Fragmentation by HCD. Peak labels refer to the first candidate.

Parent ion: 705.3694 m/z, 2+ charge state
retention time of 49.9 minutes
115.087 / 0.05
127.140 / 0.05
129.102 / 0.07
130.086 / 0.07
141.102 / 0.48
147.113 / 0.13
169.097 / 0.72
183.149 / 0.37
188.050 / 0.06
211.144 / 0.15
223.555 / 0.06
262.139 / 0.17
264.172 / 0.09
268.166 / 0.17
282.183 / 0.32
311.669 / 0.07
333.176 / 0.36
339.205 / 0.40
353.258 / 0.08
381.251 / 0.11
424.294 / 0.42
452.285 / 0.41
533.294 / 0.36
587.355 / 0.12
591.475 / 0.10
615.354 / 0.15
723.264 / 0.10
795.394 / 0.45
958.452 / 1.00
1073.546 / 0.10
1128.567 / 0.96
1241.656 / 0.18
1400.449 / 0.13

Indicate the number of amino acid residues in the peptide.
It contains 13 residues.

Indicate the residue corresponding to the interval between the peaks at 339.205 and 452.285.
Here the gap is 113.080, a match for leucine or isoleucine (L/I) with its residue mass of 113.084.

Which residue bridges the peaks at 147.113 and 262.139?
Observed 115.026, residue mass 115.027, matched to aspartate (D).

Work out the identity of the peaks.
  147.113 y1 +K
  262.139 y2 +D
  333.176 y3 +A
  533.294 y5 +TV
  795.394 y7 +FD
  958.452 y8 +Y
  1128.567 y10 +GL
  1241.656 y11 +I
  169.097 b2 +AP
  282.183 b3 +I
  339.205 b4 +G
  452.285 b5 +L
  615.354 b6 +Y
  129.102 y1-H2O
  130.086 y1-NH3
  264.172 b3-H2O
  141.102 a2
  424.294 a5
  587.355 a6
  183.149 int(PI-CO)
  211.144 int(PI)
  268.166 int(PIG)
  381.251 int(PIGL)

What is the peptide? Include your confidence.
APIGLYFDTVADK
Probability: 0.99

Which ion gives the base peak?
m/z 958.452 is assigned as y8, that is, the last 8 residues (YFDTVADK), charge 1+.

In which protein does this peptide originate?
Dual specificity protein phosphatase 14 (DUSP14, O95147), residues 84 to 96.